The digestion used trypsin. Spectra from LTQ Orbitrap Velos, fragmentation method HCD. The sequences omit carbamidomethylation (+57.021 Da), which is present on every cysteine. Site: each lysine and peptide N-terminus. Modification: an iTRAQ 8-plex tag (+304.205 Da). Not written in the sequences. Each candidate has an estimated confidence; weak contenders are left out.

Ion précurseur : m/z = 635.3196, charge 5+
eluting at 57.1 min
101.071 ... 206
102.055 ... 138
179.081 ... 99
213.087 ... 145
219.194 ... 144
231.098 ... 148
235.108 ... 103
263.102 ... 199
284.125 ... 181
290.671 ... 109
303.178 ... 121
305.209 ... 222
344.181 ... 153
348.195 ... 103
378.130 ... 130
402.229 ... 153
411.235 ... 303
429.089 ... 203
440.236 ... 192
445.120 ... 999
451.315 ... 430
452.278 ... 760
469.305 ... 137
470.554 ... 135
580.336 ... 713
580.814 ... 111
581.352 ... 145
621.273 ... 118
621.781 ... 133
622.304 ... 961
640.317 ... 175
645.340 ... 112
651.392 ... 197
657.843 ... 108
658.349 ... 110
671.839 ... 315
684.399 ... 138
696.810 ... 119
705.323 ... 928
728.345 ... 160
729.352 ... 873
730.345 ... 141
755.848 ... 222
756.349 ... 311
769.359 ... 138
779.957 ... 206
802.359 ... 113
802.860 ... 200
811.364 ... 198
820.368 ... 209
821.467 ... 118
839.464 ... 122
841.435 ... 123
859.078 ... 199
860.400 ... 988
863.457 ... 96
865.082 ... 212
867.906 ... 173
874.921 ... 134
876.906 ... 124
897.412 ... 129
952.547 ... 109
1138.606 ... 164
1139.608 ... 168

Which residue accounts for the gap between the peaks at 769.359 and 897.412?
The separation is 128.053, consistent with glutamine (Q) at residue mass 128.059.

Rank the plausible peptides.
FQPGETLTEILETPATNEQEAEHQR (very high)

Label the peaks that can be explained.
y2 303.178
y3 440.236
y5 640.317
y6 769.359
y7 897.412
y10^2 621.273
y12^2 705.323
y12^3 470.554
y13^2 755.848
y14^2 820.368
y15^2 876.906
y23^3 865.082
b1 452.278
b2 580.336
b5 863.457
y5-H2O 622.304
y12-NH3^2 696.810
y14-H2O^2 811.364
y15-H2O^2 867.906
internal PGE 284.125
internal ETL 344.181
imm. Q 101.071
imm. E 102.055
whole tag 305.209
y10^2 isotope 621.781
y13^2 isotope 756.349